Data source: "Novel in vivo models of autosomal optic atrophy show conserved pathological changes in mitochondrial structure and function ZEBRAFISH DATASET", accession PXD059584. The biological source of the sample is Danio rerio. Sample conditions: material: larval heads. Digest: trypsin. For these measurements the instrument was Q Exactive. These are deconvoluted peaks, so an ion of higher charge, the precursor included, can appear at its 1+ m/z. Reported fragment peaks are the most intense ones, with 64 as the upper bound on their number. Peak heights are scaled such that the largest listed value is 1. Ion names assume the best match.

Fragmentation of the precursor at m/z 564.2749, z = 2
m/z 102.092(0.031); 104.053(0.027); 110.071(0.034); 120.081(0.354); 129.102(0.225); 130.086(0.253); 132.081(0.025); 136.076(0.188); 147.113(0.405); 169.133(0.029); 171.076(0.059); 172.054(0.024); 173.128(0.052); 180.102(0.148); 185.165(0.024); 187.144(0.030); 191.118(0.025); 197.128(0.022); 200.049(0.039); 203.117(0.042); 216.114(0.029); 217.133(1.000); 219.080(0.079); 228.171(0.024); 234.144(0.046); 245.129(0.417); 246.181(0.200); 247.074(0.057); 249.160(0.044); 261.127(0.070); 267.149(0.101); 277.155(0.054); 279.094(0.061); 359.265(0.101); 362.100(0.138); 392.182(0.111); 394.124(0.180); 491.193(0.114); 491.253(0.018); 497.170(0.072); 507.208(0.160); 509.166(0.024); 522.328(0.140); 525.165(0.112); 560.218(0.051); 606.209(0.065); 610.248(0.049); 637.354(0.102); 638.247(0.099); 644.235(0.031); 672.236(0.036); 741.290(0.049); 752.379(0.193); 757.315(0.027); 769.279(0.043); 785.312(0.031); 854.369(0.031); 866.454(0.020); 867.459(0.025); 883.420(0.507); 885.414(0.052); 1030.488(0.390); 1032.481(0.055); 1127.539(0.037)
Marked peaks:
  147.113 y1
  246.181 y2
  359.265 y3
  522.328 y4
  637.354 y5
  752.379 y6
  883.420 y7
  1030.488 y8
  245.129 b2
  491.193 b4
  769.279 b6
  129.102 y1-H2O
  130.086 y1-NH3
  228.171 y2-H2O
  217.133 a2
  741.290 a6
  1127.539 precursor
  219.080 internal MD-CO
  247.074 internal MD
  249.160 internal YL-CO
  277.155 internal YL
  279.094 internal DY
  362.100 internal MDD
  392.182 internal DYL
  394.124 internal DDY
  507.208 internal DDYL
  509.166 internal FMDD
  525.165 internal MDDY
  104.053 imm M
  120.081 imm F
  136.076 imm Y
Proposed peptides:
#1 PFMDDYLVK - firm, 99%
Modified residues: none
Calculated monoisotopic mass: 1126.5369 Da
Error: -1.4 ppm
Explained intensity: 79%
Backbone bonds with an ion: 8 of 8
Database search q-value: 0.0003
From protein: Apolipoprotein A-Ib (apoa1b, A0A0R4IKF0)
Residues: 137-145
Taxon: Danio rerio